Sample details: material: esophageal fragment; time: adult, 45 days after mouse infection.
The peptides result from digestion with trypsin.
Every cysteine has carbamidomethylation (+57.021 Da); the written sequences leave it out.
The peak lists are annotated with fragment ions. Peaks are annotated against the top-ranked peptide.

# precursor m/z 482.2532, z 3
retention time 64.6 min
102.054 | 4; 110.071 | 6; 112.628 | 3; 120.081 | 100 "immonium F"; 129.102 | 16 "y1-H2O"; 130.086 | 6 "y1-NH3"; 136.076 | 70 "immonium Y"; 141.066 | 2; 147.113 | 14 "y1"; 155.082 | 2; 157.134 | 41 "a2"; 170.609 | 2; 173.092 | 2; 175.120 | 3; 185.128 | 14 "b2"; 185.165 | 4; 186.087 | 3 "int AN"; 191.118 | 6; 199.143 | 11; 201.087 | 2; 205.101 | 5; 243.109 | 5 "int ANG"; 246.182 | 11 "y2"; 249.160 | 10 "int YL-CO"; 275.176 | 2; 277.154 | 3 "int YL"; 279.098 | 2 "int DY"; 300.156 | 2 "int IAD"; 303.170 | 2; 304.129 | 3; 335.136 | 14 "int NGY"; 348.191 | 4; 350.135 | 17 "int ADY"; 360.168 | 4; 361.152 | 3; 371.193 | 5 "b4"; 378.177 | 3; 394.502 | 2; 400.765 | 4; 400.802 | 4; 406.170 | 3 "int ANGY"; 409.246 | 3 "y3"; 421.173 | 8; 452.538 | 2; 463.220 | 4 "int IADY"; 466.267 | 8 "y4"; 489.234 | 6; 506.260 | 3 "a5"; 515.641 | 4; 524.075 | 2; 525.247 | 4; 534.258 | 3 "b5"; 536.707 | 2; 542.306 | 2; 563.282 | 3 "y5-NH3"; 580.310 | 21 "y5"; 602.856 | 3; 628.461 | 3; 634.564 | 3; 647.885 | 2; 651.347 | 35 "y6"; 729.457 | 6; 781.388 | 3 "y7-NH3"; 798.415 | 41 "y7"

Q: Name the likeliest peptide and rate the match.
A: {"AIADYLFANGYVK": "confident"}

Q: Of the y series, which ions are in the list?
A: y1, y2, y3, y4, y5, y6 and y7.